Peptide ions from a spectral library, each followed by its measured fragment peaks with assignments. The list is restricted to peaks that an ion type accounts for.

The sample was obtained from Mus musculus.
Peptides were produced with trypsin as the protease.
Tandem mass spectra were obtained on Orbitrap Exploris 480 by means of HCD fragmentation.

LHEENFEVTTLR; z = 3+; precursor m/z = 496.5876
175.119 25 y1
183.114 6 int VT-H2O
187.144 7 int TL-CO
201.125 7 int VT
215.141 8 int TL
239.115 8 int HE-CO
251.149 26 b2
267.109 7 int HE
271.178 12 y2-NH3
288.204 13 y2
380.194 16 b3
389.250 33 y3
490.298 96 y4
509.236 15 b4
589.366 100 y5
606.252 11 b5-NH3
623.280 45 b5
700.399 13 y6-H2O
718.407 24 y6
742.347 12 a6
770.343 42 b6
882.369 8 b7-NH3
899.393 24 b7
Est. probability: 99%

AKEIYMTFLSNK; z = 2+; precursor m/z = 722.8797
183.114 24 b2-NH3
200.140 56 b2
261.159 29 y2
311.172 26 b3-H2O
329.182 48 b3
493.254 61 y8-H2O++
608.347 26 y5
709.381 23 y6
837.422 35 b7
966.469 48 b8-H2O
984.490 34 b8
1003.495 68 y8
1098.557 100 y9-H2O
1116.579 56 y9
1167.569 28 b10-NH3
1245.618 51 y10
Est. probability: 99%

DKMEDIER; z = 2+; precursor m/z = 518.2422
226.121 24 b2-H2O
244.130 17 b2
417.246 29 y3
532.273 29 y4
661.321 49 y5
792.355 100 y6
Est. probability: 99%

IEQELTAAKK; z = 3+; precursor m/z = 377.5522
129.102 100 y1-H2O
130.086 7 y1-NH3
147.113 15 y1
215.139 11 a2
243.134 6 b2
275.208 8 y2
346.240 5 y3
371.878 5 prec-NH3+++
417.283 8 y4
435.757 4 y8-H2O++
436.248 5 y8-NH3++
444.759 3 y8++
500.244 4 b4
518.327 14 y5
760.456 6 y7
Est. probability: 99%